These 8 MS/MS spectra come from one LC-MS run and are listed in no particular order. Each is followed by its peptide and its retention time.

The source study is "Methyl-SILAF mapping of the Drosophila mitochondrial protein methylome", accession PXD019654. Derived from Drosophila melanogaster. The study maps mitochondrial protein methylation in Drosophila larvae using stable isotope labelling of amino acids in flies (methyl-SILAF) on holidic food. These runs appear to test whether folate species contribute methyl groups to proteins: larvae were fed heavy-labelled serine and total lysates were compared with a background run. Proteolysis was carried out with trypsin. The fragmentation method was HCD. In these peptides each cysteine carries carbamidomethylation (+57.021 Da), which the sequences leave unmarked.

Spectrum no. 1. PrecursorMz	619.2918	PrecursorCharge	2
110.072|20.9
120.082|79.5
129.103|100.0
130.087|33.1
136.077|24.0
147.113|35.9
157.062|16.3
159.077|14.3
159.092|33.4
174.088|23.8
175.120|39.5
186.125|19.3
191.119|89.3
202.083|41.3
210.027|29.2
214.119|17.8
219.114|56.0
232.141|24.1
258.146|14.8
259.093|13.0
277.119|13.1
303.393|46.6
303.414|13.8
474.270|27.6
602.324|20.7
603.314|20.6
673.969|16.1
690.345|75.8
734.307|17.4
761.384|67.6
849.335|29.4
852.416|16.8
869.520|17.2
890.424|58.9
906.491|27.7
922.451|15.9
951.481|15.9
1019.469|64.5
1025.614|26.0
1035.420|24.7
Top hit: AFEEASELEGR - 99%
Interpreted peaks:
* 120.082 = imm F
* 159.077 = internal AS
* 175.120 = y1
* 191.119 = a2
* 219.114 = b2
* 232.141 = y2
* 259.093 = internal EE
* 277.119 = internal FE
* 474.270 = y4
* 603.314 = y5
* 690.345 = y6
* 761.384 = y7
* 890.424 = y8
* 1019.469 = y9
RT (min): 78.2

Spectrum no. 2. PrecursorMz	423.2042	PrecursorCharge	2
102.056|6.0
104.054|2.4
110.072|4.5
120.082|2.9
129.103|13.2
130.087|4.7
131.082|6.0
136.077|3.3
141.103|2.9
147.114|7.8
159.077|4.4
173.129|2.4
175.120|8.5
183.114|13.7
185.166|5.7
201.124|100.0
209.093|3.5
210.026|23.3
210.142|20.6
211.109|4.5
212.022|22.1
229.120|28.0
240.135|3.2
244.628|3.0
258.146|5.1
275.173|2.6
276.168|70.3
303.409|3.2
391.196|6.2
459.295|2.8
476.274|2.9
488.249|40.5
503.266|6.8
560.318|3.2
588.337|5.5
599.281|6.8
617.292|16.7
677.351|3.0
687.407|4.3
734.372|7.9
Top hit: DLEPDTR - 99%
Interpreted peaks:
* 102.056 = imm E
* 175.120 = y1
* 201.124 = a2
* 211.109 = b2-H2O
* 229.120 = b2
* 244.628 = y4^2
* 276.168 = y2
* 391.196 = y3
* 488.249 = y4
* 599.281 = y5-H2O
* 617.292 = y5
Looks chimeric with: SAVEAAVAK, 2+, precursor 423.24. Ions: y1 147.114, b2 159.077, b3 258.146, y5 459.295, y6 588.337, y7 687.407
RT (min): 48.0

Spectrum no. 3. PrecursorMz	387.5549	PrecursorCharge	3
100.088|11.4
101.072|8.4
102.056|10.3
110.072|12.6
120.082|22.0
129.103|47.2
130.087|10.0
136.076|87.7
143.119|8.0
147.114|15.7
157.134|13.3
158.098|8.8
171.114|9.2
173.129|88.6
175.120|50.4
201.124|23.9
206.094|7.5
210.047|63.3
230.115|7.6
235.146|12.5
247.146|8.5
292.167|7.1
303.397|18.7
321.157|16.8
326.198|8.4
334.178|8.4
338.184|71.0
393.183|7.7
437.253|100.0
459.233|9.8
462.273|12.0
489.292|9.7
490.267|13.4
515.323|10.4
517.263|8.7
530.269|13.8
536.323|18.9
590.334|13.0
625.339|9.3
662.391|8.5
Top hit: YKLGYVVYR - 98%
Interpreted peaks:
* 136.076 = imm Y
* 143.119 = internal LG-CO
* 171.114 = internal LG
* 175.120 = y1
* 292.167 = b2
* 321.157 = y2-NH3
* 334.178 = internal LGY
* 338.184 = y2
* 437.253 = y3
* 462.273 = b4
* 536.323 = y4
* 625.339 = b5
RT (min): 85.7

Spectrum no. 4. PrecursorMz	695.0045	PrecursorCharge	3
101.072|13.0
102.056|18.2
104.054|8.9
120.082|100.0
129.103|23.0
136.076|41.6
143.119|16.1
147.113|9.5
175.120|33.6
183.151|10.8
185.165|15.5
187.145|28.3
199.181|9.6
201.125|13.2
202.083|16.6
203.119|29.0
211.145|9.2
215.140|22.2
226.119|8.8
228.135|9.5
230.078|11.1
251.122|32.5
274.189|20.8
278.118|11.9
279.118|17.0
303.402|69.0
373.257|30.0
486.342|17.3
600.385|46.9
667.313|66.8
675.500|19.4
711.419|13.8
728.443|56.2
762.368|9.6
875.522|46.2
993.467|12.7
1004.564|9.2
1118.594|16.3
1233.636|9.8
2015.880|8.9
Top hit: FMSNEQLDNEFQNLVVR - 99%
Interpreted peaks:
* 101.072 = imm Q
* 102.056 = imm E
* 104.054 = imm M
* 120.082 = imm F
* 175.120 = y1
* 202.083 = internal SN
* 228.135 = internal NL
* 230.078 = internal DN
* 251.122 = a2
* 274.189 = y2
* 279.118 = b2
* 373.257 = y3
* 486.342 = y4
* 600.385 = y5
* 711.419 = y6-NH3
* 728.443 = y6
* 875.522 = y7
* 1004.564 = y8
* 1118.594 = y9
* 1233.636 = y10
RT (min): 131.3

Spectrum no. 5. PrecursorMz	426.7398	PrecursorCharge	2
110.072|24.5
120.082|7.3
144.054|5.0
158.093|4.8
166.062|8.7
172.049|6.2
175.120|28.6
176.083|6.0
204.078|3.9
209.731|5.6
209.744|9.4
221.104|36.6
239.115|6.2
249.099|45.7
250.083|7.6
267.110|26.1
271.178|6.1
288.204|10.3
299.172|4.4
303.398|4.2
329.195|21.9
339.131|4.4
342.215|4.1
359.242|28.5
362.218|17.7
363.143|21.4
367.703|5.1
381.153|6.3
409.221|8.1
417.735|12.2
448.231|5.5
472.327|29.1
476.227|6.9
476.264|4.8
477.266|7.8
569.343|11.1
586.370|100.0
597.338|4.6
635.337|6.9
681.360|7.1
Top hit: EHNLALR - 99%
Interpreted peaks:
* 110.072 = imm H
* 158.093 = y1-NH3
* 175.120 = y1
* 239.115 = a2
* 249.099 = b2-H2O
* 267.110 = b2
* 271.178 = y2-NH3
* 288.204 = y2
* 299.172 = internal NLA
* 342.215 = y3-NH3
* 359.242 = y3
* 362.218 = y6^2
* 363.143 = b3-H2O
* 381.153 = b3
* 417.735 = precursor-H2O^2
* 472.327 = y4
* 476.227 = b4-H2O
* 569.343 = y5-NH3
* 586.370 = y5
RT (min): 51.2

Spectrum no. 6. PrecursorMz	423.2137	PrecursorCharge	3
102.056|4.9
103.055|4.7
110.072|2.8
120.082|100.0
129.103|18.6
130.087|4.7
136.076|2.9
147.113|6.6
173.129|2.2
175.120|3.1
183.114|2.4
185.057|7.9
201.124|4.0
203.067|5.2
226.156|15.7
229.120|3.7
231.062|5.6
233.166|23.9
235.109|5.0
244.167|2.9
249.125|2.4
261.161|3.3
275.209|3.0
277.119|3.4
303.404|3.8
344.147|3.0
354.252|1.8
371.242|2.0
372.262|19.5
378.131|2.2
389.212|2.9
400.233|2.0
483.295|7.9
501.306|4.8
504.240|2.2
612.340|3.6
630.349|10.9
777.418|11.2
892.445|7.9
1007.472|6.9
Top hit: FLDDFEEPKK - 99%
Interpreted peaks:
* 102.056 = imm E
* 120.082 = imm F
* 129.103 = y1-H2O
* 130.087 = y1-NH3
* 147.113 = y1
* 201.124 = internal LD-CO
* 203.067 = internal DD-CO
* 226.156 = internal PK
* 229.120 = internal LD
* 231.062 = internal DD
* 233.166 = a2
* 249.125 = internal FE-CO
* 261.161 = b2
* 275.209 = y2
* 277.119 = internal FE
* 344.147 = internal LDD
* 354.252 = y3-H2O
* 372.262 = y3
* 378.131 = internal DDF
* 389.212 = y6^2
* 483.295 = y4-H2O
* 501.306 = y4
* 504.240 = y8^2
* 612.340 = y5-H2O
* 630.349 = y5
* 777.418 = y6
* 892.445 = y7
* 1007.472 = y8
RT (min): 84.4

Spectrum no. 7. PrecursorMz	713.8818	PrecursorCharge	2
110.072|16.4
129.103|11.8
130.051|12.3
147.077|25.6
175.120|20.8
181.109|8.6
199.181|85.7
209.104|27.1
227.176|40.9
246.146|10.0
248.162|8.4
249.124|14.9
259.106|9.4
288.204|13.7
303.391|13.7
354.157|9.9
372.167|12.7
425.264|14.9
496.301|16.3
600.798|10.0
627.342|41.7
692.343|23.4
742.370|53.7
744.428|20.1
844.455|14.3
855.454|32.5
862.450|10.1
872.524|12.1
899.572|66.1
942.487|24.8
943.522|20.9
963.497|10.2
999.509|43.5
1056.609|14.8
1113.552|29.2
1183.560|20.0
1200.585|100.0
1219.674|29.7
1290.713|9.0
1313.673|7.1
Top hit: ILSNGSIDMAHLR - 99%
Interpreted peaks:
* 110.072 = imm H
* 175.120 = y1
* 199.181 = a2
* 227.176 = b2
* 259.106 = internal SNG
* 288.204 = y2
* 425.264 = y3
* 496.301 = y4
* 600.798 = y11^2
* 627.342 = y5
* 742.370 = y6
* 855.454 = y7
* 942.487 = y8
* 999.509 = y9
* 1113.552 = y10
* 1183.560 = y11-NH3
* 1200.585 = y11
* 1313.673 = y12
Looks chimeric with: HAYIVSESIPGVR, 2+, precursor 714.39. Ions: b2 209.104, b3 372.167, y8 844.455, y9 943.522, y10 1056.609, y11 1219.674, y12 1290.713
RT (min): 89.5

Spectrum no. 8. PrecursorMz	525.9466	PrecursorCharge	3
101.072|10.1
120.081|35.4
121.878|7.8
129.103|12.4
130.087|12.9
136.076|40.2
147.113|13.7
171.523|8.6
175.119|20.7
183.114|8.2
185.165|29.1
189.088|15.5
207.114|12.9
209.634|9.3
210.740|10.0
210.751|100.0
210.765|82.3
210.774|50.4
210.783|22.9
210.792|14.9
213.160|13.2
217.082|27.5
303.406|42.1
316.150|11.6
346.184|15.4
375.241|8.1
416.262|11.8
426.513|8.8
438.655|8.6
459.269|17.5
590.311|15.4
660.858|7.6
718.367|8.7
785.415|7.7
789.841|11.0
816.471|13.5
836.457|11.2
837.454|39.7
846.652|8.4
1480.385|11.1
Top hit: SEVLSLTQQMIGNR - 99%
Interpreted peaks:
* 101.072 = imm Q
* 175.119 = y1
* 189.088 = a2
* 217.082 = b2
* 316.150 = b3
* 346.184 = y3
* 459.269 = y4
* 590.311 = y5
* 718.367 = y6
RT (min): 115.5